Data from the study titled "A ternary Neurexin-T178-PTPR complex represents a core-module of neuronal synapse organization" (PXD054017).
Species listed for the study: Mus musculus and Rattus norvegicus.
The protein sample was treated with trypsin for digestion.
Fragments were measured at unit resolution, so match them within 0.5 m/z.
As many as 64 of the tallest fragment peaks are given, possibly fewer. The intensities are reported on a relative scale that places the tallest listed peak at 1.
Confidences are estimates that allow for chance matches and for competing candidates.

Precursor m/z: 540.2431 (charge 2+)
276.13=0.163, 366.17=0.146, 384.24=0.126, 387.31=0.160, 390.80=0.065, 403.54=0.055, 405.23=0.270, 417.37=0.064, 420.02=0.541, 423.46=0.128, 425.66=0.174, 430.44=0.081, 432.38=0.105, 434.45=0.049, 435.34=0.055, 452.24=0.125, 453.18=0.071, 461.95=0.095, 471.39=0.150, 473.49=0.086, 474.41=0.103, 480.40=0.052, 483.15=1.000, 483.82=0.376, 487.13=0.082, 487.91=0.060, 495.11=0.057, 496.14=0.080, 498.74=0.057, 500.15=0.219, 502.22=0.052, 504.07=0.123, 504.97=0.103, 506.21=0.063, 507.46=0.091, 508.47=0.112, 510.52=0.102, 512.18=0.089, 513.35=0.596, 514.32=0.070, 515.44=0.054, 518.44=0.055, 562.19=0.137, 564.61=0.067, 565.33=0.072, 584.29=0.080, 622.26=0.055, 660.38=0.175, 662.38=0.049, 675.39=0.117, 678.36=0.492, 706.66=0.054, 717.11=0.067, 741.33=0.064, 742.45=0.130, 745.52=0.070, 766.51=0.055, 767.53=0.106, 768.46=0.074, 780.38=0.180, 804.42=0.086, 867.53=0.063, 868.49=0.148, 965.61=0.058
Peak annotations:
y2	276.13
y3	405.23
y4	518.44
y5	678.36
y7^2	432.38
y8^2	483.15
b5	562.19
b6	675.39
b7	804.42
y5-H2O	660.38
b4-H2O	384.24
Peptide candidates:
1) (+27.99)-STGQC(+57.02)LETR: 85%
2) other: 15%
Modified residues: formylation on the N-terminus and carbamidomethylation on C5; Formula: C41H70N14O18S; Monoisotopic mass: 1078.4713 Da; Mass error: +0.3 ppm; Backbone bonds with an ion: 6 of 8; Residues the ladder does not order: G3-Q4, T8-R9